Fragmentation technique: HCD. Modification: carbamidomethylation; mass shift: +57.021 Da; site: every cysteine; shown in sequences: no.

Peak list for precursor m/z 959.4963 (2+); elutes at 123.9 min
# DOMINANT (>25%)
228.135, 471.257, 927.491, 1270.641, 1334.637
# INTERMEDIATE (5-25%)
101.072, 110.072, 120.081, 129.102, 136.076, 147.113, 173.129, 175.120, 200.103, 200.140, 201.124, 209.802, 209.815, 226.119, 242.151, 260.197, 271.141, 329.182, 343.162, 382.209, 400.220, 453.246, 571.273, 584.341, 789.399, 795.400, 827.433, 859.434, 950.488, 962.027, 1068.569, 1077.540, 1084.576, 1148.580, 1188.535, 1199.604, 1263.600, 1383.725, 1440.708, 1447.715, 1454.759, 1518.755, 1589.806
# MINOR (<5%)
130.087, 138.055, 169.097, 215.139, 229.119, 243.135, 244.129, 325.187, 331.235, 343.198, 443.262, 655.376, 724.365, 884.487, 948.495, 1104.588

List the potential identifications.
SLQAAIADAEQRGEM(ox)ALK
Probability: 99%

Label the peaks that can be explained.
101.07 -> Q immonium, 129.10 -> y1-H2O, 130.09 -> y1-NH3, 147.11 -> y1, 173.13 -> a2, 200.10 -> int QA, 201.12 -> b2, 242.15 -> int LQ, 260.20 -> y2, 271.14 -> int QAA, 329.18 -> b3, 331.24 -> y3, 382.21 -> b4-H2O, 400.22 -> b4, 443.26 -> a5, 453.25 -> b5-H2O, 471.26 -> b5, 584.34 -> b6, 655.38 -> b7, 724.37 -> y13(2+), 795.40 -> y15(2+), 827.43 -> y16-CH4SO(2+), 859.43 -> y16(2+), 927.49 -> prec-CH4SO(2+), 948.50 -> y8, 950.49 -> prec-H2O(2+), 1077.54 -> y9, 1084.58 -> y10-CH4SO, 1148.58 -> y10, 1199.60 -> y11-CH4SO, 1263.60 -> y11, 1270.64 -> y12-CH4SO, 1334.64 -> y12, 1383.73 -> y13-CH4SO, 1440.71 -> b14, 1447.72 -> y13, 1454.76 -> y14-CH4SO, 1518.76 -> y14, 1589.81 -> y15

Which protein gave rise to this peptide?
Keratin, type II cytoskeletal 6C (KRT6C, P48668), residues 404 to 421.

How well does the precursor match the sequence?
The calculated m/z is 959.4886, so the error is +8.1 ppm.

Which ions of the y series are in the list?
y1, y2, y3, y8, y9, y10, y11, y12, y13, y14, y15 and y16.

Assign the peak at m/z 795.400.
m/z 795.400 is due to y15(2+), that is, the last 15 residues (AAIADAEQRGEMALK), charge 2+.